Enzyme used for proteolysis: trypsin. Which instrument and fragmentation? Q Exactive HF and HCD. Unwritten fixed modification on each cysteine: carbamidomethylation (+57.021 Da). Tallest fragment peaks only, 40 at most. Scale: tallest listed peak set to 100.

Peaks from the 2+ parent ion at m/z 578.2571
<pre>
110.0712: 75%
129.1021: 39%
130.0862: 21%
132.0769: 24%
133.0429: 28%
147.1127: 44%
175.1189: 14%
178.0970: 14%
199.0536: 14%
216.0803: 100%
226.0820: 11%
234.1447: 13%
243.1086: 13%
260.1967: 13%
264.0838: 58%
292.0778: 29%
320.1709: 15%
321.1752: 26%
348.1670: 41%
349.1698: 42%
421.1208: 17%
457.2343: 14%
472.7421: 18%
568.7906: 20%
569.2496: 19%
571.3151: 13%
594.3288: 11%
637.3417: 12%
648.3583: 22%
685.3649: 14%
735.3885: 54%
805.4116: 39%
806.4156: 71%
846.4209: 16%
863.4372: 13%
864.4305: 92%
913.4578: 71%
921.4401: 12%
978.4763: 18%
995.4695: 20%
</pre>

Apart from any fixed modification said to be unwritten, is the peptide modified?
No, none to report.

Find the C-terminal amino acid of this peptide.
K (lysine).

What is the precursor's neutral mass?
1154.500 Da, which is the difference m/z − 1.00728 multiplied by 2.

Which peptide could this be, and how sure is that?
CMESSSDVIK
Confidence: 99%
Also possible: nothing close

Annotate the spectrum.
147.1127: y(1) | 260.1967: y(2) | 648.3583: y(6) | 735.3885: y(7) | 864.4305: y(8) | 995.4695: y(9) | 292.0778: b(2) | 421.1208: b(3) | 129.1021: y(1)-18 | 130.0862: y(1)-17 | 846.4209: y(8)-18 | 133.0429: a(1) | 264.0838: a(2) | 569.2496: prec-18^2+

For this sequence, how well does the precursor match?
Theoretical m/z 578.2547; mass error +4.2 ppm.